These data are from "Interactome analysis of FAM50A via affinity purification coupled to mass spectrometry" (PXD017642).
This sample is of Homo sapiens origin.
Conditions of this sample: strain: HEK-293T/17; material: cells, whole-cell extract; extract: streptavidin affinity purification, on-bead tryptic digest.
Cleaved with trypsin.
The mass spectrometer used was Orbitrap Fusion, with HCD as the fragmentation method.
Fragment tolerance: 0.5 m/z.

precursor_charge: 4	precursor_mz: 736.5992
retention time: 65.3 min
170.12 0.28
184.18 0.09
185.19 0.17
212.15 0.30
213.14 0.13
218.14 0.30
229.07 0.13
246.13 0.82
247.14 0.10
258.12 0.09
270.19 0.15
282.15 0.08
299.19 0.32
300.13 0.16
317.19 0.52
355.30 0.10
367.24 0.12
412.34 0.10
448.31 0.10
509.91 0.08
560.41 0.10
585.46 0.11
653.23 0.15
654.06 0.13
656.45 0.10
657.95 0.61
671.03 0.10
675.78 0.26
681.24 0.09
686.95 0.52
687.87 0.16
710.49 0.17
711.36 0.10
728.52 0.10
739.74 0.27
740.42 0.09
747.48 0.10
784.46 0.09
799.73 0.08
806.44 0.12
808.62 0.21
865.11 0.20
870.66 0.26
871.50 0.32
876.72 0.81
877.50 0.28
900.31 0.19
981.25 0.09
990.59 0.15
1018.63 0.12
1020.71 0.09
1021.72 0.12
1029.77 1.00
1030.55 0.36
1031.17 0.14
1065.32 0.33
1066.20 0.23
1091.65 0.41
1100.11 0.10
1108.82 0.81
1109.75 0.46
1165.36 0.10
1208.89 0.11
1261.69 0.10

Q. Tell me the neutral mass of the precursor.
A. The m/z less the proton mass (1.00728), all multiplied by 4, is 2942.368 Da.

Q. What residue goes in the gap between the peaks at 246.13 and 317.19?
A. Observed 71.06, residue mass 71.04, matched to alanine (A).

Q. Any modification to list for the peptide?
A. Modifications to report: none.

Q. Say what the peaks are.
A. y(4) (448.31) | y(5) (585.46) | y(6) (656.45) | y(7) (784.46) | y(8) (871.50) | y(9) (1018.63) | y(9)^2 (509.91) | y(15)^2 (808.62) | y(16)^2 (865.11) | y(18)^2 (981.25) | y(19)^2 (1029.77) | y(19)^3 (686.95) | y(20)^2 (1065.32) | y(21)^2 (1108.82) | y(22)^2 (1165.36) | y(23)^2 (1208.89) | y(25)^3 (876.72) | y(26)^3 (900.31) | b(2) (246.13) | b(3) (317.19) | b(7) (728.52) | b(2)-17 (229.07) | b(3)-18 (299.19) | a(2) (218.14) | y(20)^3 or b(7)-18 (710.49) | y(14)^2 or y(21)^3 (739.74)

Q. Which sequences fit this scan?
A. NMAPNSLSAPTMLHNSSGDFSQAHSTLK
Match probability: 99%

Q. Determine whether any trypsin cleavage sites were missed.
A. None were missed.

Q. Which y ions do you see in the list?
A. y4, y5, y6, y7, y8, y9, y15, y16, y18, y19, y20, y21, y22, y23, y25 and y26.

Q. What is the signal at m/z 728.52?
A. m/z 728.52 is b(7): the first 7 residues (NMAPNSL), charge 1+.

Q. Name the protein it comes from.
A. E3 ubiquitin ligase TRAF3IP2 (TRAF3IP2, O43734), residues 50 to 77.